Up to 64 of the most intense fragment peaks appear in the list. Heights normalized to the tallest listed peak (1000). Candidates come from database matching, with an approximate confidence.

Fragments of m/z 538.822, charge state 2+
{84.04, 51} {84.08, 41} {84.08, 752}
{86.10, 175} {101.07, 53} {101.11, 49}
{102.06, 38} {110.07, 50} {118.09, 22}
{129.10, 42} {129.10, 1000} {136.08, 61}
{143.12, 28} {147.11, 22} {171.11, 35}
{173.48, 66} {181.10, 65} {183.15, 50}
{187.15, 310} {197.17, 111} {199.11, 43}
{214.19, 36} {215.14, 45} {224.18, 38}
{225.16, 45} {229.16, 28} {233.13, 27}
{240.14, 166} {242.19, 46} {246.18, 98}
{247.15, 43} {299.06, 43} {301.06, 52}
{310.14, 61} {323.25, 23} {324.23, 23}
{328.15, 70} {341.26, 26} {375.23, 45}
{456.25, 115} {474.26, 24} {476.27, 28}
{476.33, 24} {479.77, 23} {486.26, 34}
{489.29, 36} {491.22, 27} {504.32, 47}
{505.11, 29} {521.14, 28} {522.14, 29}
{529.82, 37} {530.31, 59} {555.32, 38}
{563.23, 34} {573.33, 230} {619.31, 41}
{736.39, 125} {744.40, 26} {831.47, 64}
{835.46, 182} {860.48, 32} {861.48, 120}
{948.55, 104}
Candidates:
* KIVYPTEKV (confidence 99%)
Elemental formula: C51H85N11O14
Bond coverage: 8 of 8
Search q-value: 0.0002
Protein match: LIM and SH3 domain protein 1 (LASP1, Q14847)
Protein positions: 10-18
Precursor neutral mass: 1075.629 Da
Order not fixed by the main ion series: none
Peak labels:
{84.04, 51}[imm E-H2O] {84.08, 41}[none] {84.08, 752}[imm K-NH3]
{86.10, 175}[imm L/I] {101.07, 53}[none] {101.11, 49}[a1]
{102.06, 38}[imm E] {110.07, 50}[none] {118.09, 22}[y1]
{129.10, 42}[none] {129.10, 1000}[none] {136.08, 61}[imm Y]
{143.12, 28}[none] {147.11, 22}[none] {171.11, 35}[none]
{173.48, 66}[none] {181.10, 65}[none] {183.15, 50}[none]
{187.15, 310}[none] {197.17, 111}[none] {199.11, 43}[none]
{214.19, 36}[a2] {215.14, 45}[none] {224.18, 38}[b2-H2O]
{225.16, 45}[b2-NH3] {229.16, 28}[y2-NH3] {233.13, 27}[none]
{240.14, 166}[none] {242.19, 46}[b2] {246.18, 98}[y2]
{247.15, 43}[none] {299.06, 43}[none] {301.06, 52}[none]
{310.14, 61}[int. PTE-H2O] {323.25, 23}[b3-H2O] {324.23, 23}[b3-NH3]
{328.15, 70}[int. PTE] {341.26, 26}[b3] {375.23, 45}[y3]
{456.25, 115}[int. PTEK] {474.26, 24}[none] {476.27, 28}[y4]
{476.33, 24}[a4] {479.77, 23}[none] {486.26, 34}[none]
{489.29, 36}[none] {491.22, 27}[int. YPTE] {504.32, 47}[b4]
{505.11, 29}[none] {521.14, 28}[none] {522.14, 29}[none]
{529.82, 37}[p-H2O(2+)] {530.31, 59}[p-NH3(2+)] {555.32, 38}[y5-H2O]
{563.23, 34}[none] {573.33, 230}[y5] {619.31, 41}[none]
{736.39, 125}[y6] {744.40, 26}[none] {831.47, 64}[b7]
{835.46, 182}[y7] {860.48, 32}[none] {861.48, 120}[none]
{948.55, 104}[y8]

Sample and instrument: Taxon: Homo sapiens. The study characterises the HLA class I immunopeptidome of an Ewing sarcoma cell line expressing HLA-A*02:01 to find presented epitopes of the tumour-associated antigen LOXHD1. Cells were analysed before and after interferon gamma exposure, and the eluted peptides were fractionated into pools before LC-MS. Sample conditions: run type: fraction series; strain: SK-N-MC expressing HLA-A*02:01; material: cells; health: Ewing sarcoma; treatment: interferon gamma; dose: 100 IU/mL; time: 24 h; extract: HLA class I peptides (bb7.2 immunoprecipitation); fraction: 4. The peptides were analyzed without enzymatic digestion. Instrument: Orbitrap Fusion (fragmentation by HCD).